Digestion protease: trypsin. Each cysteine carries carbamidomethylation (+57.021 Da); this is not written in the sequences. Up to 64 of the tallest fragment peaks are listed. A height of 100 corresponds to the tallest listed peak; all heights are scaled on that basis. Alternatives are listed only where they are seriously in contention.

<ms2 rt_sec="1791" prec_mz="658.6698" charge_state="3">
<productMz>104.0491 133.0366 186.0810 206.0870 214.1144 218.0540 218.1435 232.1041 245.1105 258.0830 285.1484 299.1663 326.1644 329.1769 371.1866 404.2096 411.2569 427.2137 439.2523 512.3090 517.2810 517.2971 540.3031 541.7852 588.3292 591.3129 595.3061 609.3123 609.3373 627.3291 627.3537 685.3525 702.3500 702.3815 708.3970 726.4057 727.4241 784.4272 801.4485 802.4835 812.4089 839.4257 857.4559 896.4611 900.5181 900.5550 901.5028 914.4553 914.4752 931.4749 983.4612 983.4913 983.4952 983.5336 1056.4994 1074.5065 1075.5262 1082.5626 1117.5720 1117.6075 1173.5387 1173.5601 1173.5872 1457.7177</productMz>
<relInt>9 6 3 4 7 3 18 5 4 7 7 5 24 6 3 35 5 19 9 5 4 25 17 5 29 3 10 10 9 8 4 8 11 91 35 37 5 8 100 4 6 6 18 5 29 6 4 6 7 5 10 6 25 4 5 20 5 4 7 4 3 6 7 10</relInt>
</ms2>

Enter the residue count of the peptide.
Number of residues: 19.

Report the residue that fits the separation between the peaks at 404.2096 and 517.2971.
The observed gap, 113.0875, agrees with the residue mass of leucine or isoleucine (L/I), 113.0841.

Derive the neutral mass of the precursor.
That works out to 1972.988 Da: (m/z − 1.00728) × 3.

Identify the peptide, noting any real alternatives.
TPLDISVMGCVVNALGEAK
Certainty: near certain, 98%

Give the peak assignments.
218.1435: y2
404.2096: y4
517.2971: y5
588.3292: y6
702.3815: y7
801.4485: y8
900.5181: y9
1117.5720: y11
427.2137: b4
540.3031: b5
627.3291: b6
726.4057: b7
857.4559: b8
914.4553: b9
1074.5065: b10
1173.5601: b11
1457.7177: b14
329.1769: y3-H2O
685.3525: y7-NH3
784.4272: y8-NH3
609.3123: b6-H2O
708.3970: b7-H2O
839.4257: b8-H2O
896.4611: b9-H2O
1056.4994: b10-H2O
512.3090: a5
214.1144: internal VN
299.1663: internal NAL
371.1866: internal ALGE
439.2523: internal PLDI
1075.5262: b10 iso1

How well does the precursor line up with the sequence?
Computed m/z 658.6727, giving -4.4 ppm error.

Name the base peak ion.
m/z 801.4485 is identified as y8, representing the last 8 residues (VNALGEAK), charge 1+.

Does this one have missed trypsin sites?
No, none.

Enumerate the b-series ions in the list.
b4, b5, b6, b7, b8, b9, b10, b11 and b14.